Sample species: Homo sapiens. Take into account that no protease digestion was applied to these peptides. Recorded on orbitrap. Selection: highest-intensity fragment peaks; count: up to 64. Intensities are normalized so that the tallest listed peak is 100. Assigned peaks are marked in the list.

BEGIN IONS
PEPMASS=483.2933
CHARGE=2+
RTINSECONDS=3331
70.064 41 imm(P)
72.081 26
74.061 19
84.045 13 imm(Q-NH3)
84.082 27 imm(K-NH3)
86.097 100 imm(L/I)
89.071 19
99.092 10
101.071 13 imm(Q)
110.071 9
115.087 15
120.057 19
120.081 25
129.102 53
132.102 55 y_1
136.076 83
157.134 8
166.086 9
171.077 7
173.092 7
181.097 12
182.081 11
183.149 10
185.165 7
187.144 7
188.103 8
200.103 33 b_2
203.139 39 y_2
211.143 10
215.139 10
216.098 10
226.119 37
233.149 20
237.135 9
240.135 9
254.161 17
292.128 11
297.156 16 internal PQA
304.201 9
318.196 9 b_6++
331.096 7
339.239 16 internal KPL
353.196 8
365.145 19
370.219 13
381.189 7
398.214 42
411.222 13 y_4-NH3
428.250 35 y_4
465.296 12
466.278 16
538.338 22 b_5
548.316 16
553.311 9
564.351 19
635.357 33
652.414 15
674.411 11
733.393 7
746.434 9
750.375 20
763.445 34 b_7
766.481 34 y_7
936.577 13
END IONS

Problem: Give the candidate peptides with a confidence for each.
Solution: {"AQKPLPQAL": "95%", "AQPLKPQIA": "5%"}

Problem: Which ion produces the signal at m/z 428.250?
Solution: m/z 428.250, ion y_4, the last 4 residues (PQAL), charge 1+.

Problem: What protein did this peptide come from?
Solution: Exosome complex component 10 (EXOSC10, Q01780), residues 208 to 216.